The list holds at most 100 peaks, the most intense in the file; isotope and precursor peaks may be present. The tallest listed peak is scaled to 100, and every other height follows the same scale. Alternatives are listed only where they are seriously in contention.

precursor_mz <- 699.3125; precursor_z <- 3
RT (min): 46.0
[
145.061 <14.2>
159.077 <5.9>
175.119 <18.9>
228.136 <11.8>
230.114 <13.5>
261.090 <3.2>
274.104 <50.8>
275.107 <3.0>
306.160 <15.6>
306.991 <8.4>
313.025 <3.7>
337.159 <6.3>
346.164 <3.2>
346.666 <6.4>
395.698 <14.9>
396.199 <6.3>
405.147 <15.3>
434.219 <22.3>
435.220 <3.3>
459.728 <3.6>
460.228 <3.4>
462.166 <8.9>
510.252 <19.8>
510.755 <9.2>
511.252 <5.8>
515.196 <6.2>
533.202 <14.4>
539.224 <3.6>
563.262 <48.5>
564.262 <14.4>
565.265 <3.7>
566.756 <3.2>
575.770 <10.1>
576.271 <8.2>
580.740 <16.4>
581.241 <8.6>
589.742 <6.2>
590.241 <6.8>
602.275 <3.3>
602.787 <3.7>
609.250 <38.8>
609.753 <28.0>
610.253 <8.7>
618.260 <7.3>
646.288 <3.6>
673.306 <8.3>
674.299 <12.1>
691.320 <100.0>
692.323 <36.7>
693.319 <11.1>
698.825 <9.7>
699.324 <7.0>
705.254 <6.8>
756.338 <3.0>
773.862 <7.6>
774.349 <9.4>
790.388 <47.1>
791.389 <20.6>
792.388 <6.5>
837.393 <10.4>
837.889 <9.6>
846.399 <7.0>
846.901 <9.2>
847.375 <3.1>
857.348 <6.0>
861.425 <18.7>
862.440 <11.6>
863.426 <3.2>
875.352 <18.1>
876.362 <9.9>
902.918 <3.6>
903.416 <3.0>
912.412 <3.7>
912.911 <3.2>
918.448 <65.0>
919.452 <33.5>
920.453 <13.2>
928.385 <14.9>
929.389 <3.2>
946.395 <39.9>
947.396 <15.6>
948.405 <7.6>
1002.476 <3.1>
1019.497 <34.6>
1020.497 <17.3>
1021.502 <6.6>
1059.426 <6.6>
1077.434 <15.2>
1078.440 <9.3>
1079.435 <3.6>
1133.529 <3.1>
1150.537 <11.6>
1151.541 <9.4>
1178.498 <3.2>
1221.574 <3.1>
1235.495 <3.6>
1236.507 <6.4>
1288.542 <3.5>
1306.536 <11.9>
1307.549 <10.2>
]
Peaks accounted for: 175.119 (y1 +R), 306.160 (y2 +M), 434.219 (y3 +Q), 563.262 (y4 +E), 691.320 (y5 +Q), 346.164 (y5 2+), 790.388 (y6 +V), 395.698 (y6 2+), 861.425 (y7 +A), 918.448 (y8 +G), 459.728 (y8 2+), 1019.497 (y9 +T), 510.252 (y9 2+), 1150.537 (y10 +M), 575.770 (y10 2+), 1221.574 (y11 +A), 846.399 (y17 2+), 145.061 (b2 +SG), 274.104 (b3 +E), 405.147 (b4 +M), 462.166 (b5 +G), 533.202 (b6 +A), 705.254 (b8 +GD), 875.352 (b10 +GL), 946.395 (b11 +A), 1077.434 (b12 +M), 1235.495 (b14 +TG), 1306.536 (b15 +A), 673.306 (y5-H2O), 674.299 (y5-NH3), 337.159 (y5-H2O 2+), 1002.476 (y9-NH3), 773.862 (y15-NH3 2+), 837.393 (y17-H2O 2+), 902.918 (y18-H2O 2+), 515.196 (b6-H2O), 857.348 (b10-H2O), 928.385 (b11-H2O), 1059.426 (b12-H2O), 1288.542 (b15-H2O), 159.077 (internal TG), 228.136 (internal VQ), 230.114 (internal TGA), 261.090 (internal EM), 275.107 (b3 M+1), 396.199 (y6 2+ M+1), 435.220 (y3 M+1), 460.228 (y8 2+ M+1), 510.755 (y9 2+ M+1), 511.252 (y9 2+ M+2), 564.262 (y4 M+1), 565.265 (y4 M+2), 576.271 (y10 2+ M+1), 692.323 (y5 M+1), 791.389 (y6 M+1), 792.388 (y6 M+2), 837.889 (y17-H2O 2+ M+1), 846.901 (y17 2+ M+1), 876.362 (b10 M+1), 903.416 (y18-H2O 2+ M+1), 919.452 (y8 M+1), 920.453 (y8 M+2), 929.389 (b11-H2O M+1), 947.396 (b11 M+1), 948.405 (b11 M+2), 1020.497 (y9 M+1), 1021.502 (y9 M+2), 1078.440 (b12 M+1), 1079.435 (b12 M+2), 1151.541 (y10 M+1), 1307.549 (b15 M+1)
Rank 1: SGEMGAGDGLAMTGAVQEQMR [confident, 99%]
Formula: C82H138N26O32S3
Calculated monoisotopic mass: 2094.9133 Da
Explained intensity: 82%
Protein: CDC42 small effector protein 1 (CDC42SE1, Q9NRR8)
Residues: 44-64
Measured neutral mass: 2094.916 Da
Residues the ladder does not order: S1-G2, G7-D8, G9-L10

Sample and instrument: Biological source: Homo sapiens. The peptide ions were fragmented by HCD.